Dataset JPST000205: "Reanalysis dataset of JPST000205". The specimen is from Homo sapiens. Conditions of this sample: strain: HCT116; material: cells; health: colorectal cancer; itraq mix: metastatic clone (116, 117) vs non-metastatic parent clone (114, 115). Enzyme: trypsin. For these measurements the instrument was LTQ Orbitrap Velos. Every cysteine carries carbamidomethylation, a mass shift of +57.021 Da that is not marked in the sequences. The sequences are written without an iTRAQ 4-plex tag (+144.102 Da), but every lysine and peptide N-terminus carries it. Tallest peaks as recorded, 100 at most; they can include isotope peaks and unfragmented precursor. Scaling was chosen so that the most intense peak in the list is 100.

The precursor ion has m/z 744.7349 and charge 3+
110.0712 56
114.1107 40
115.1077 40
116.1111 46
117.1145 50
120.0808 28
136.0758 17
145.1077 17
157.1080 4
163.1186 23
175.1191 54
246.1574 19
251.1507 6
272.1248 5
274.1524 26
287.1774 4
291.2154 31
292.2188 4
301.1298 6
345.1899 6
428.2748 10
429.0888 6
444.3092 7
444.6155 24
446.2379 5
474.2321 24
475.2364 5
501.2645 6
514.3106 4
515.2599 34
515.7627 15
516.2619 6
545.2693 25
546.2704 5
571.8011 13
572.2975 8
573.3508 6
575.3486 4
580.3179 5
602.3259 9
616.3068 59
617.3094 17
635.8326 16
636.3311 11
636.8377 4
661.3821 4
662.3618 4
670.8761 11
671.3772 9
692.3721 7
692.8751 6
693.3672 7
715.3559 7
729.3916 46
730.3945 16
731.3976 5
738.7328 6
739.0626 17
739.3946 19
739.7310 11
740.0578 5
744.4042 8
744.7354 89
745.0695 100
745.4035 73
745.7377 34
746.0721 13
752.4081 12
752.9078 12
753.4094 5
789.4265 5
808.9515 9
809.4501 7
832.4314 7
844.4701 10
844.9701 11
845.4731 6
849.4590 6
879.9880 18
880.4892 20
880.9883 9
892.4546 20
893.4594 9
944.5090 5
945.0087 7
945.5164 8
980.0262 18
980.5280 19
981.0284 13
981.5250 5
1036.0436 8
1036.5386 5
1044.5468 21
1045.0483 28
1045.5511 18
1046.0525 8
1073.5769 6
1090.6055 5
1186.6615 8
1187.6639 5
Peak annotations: 175.1191 -> y1 +R, 444.3092 -> y3 +LR, 573.3508 -> y4 +E, 287.1774 -> y4^2, 849.4590 -> y6 +FE, 1090.6055 -> y8 +QL, 670.8761 -> y10^2 +HL, 752.4081 -> y11^2 +Y, 808.9515 -> y12^2 +I, 844.4701 -> y13^2 +A, 879.9880 -> y14^2 +A, 944.5090 -> y15^2 +E, 980.0262 -> y16^2 +A, 274.1524 -> b1 +E, 345.1899 -> b2 +A, 474.2321 -> b3 +E, 545.2693 -> b4 +A, 616.3068 -> b5 +A, 729.3916 -> b6 +I, 892.4546 -> b7 +Y, 515.2599 -> b8^2 +H, 571.8011 -> b9^2 +L, 635.8326 -> b10^2 +Q, 692.3721 -> b11^2 +L, 157.1080 -> y1-H2O, 832.4314 -> y6-NH3, 1073.5769 -> y8-NH3, 1186.6615 -> y9-NH3, 662.3618 -> y10-NH3^2, 246.1574 -> a1, 446.2379 -> a3, 738.7328 -> p-H2O^3, 739.0626 -> p-NH3^3, 744.7354 -> p^3, 251.1507 -> HL internal, 272.1248 -> AEA internal, 301.1298 -> YH internal, 110.0712 -> imm. H, 120.0808 -> imm. F, 136.0758 -> imm. Y, 114.1107 -> reporter ion, 115.1077 -> reporter ion, 116.1111 -> reporter ion, 117.1145 -> reporter ion, 475.2364 -> b3 isotope, 515.7627 -> b8^2 isotope, 516.2619 -> b8^2 2nd isotope, 546.2704 -> b4 isotope, 572.2975 -> b9^2 isotope, 617.3094 -> b5 isotope, 636.3311 -> b10^2 isotope, 636.8377 -> b10^2 2nd isotope, 671.3772 -> y10^2 isotope, 692.8751 -> b11^2 isotope, 730.3945 -> b6 isotope, 731.3976 -> b6 2nd isotope, 739.3946 -> p-NH3^3 isotope, 739.7310 -> p-NH3^3 2nd isotope, 745.0695 -> p^3 isotope, 745.4035 -> p^3 2nd isotope, 745.7377 -> p^3 3rd isotope, 752.9078 -> y11^2 isotope, 753.4094 -> y11^2 2nd isotope, 809.4501 -> y12^2 isotope, 844.9701 -> y13^2 isotope, 845.4731 -> y13^2 2nd isotope, 880.4892 -> y14^2 isotope, 880.9883 -> y14^2 2nd isotope, 893.4594 -> b7 isotope, 945.0087 -> y15^2 isotope, 945.5164 -> y15^2 2nd isotope, 980.5280 -> y16^2 isotope, 981.0284 -> y16^2 2nd isotope, 981.5250 -> y16^2 3rd isotope, 1187.6639 -> y9-NH3 isotope
Potential peptides:
  EAEAAIYHLQLFEELRR	99%
Chemical formula: C98[13C]3H158N27[15N]O29; Monoisotopic mass: 2231.1821 Da; Explained intensity: 83%; Bonds covered: 14 of 16; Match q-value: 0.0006; Taxon: Homo sapiens